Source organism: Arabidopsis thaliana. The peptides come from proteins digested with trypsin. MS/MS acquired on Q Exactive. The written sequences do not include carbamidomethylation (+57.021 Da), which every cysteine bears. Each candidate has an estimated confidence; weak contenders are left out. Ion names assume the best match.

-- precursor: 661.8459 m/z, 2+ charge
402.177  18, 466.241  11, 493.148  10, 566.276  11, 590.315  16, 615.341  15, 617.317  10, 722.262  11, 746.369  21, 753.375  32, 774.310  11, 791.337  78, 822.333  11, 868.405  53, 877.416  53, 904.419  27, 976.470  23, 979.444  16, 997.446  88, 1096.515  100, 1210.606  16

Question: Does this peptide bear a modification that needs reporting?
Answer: No, nothing to report.

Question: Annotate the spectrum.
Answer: 590.315 = y5, 753.375 = y6 +Y, 868.405 = y7 +D, 997.446 = y8 +E, 1096.515 = y9 +V, 979.444 = y8-H2O

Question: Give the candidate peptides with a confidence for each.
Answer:
1) ILVEDYSDIQK (99%)

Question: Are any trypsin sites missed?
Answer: No missed sites.

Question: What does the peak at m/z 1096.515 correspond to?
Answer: The signal at m/z 1096.515 corresponds to y9, namely the last 9 residues (VEDYSDIQK), charge 1+.